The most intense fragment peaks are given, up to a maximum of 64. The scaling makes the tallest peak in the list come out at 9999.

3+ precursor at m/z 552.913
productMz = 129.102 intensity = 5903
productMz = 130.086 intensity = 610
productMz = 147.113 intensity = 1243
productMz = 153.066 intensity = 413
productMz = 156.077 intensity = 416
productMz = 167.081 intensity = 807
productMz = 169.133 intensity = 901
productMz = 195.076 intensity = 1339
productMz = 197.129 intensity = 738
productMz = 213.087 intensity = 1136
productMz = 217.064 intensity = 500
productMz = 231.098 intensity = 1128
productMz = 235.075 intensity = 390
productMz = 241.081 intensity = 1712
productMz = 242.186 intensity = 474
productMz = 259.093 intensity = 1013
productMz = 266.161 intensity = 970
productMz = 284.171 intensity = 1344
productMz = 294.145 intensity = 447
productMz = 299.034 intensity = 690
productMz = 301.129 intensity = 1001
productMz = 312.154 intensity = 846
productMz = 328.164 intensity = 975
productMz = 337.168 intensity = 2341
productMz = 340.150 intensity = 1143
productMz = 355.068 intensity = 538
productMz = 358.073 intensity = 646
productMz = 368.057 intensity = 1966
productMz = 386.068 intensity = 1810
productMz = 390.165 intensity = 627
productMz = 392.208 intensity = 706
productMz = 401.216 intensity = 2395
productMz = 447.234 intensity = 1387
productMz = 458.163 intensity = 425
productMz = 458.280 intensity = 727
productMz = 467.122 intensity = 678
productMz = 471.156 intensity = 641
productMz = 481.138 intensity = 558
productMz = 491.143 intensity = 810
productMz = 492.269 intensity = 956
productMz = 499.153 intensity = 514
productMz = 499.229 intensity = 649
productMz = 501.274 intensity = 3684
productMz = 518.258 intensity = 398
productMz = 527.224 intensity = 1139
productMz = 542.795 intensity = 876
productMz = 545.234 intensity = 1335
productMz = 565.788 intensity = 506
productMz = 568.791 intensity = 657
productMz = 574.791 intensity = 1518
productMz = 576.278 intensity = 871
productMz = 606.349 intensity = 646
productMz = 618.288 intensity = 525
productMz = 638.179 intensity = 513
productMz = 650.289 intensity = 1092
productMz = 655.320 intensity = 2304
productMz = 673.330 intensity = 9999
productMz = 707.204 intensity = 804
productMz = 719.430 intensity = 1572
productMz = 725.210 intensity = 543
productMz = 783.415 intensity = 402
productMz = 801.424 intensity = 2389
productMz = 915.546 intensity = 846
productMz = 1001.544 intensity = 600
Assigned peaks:
147.11: y1 +K
284.17: y2 +H
447.23: y3 +Y
576.28: y4 +E
673.33: y5 +P
337.17: y5++
801.42: y6 +K
401.22: y6++
1001.54: y8 +SL
501.27: y8++
574.79: y9++ +M(ox)
650.29: y10++ +C(triox)
259.09: b2 +EE
129.10: y1-H2O
130.09: y1-NH3
266.16: y2-H2O
655.32: y5-H2O
328.16: y5-H2O++
783.42: y6-H2O
392.21: y6-H2O++
492.27: y8-H2O++
542.80: y9-CH4SO++
565.79: y9-H2O++
618.29: y10-CH4SO++
241.08: b2-H2O
340.15: b3-H2O
491.14: b4-H2O
638.18: b5-H2O
725.21: b6-H2O
231.10: a2
217.06: internal M(ox)S-H2O
235.08: internal M(ox)S
242.19: internal LK
299.03: internal C(triox)M(ox)
301.13: internal YH
368.06: internal C(triox)M(ox)S-H2O
386.07: internal C(triox)M(ox)S
390.17: internal PEY
499.15: internal C(triox)M(ox)SL
518.26: internal KPEY
527.22: internal PEYH
What it could be:
* EEVC(triox)M(ox)SLKPEYHK (0.90)
Modifications: trioxidation on C4 and oxidation on M5; Chemical formula: C69H109N17O26S2; Monoisotopic mass: 1655.7171 Da; From protein: PHD finger protein 3 (PHF3, Q92576); Organism: Homo sapiens; Neutral mass: 1655.717 Da

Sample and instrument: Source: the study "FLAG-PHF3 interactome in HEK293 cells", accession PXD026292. The sample was obtained from Homo sapiens. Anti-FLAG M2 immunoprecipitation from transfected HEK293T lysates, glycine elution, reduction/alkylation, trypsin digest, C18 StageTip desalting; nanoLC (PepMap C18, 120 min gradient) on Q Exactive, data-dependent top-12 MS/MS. Experimental condition: strain: HEK293T; material: cells (anti-FLAG immunoprecipitate); time: 48 h after transfection; extract: glycine eluate, trypsin digest. The protease here was trypsin. For these measurements the instrument was Q Exactive and fragmentation was done by HCD.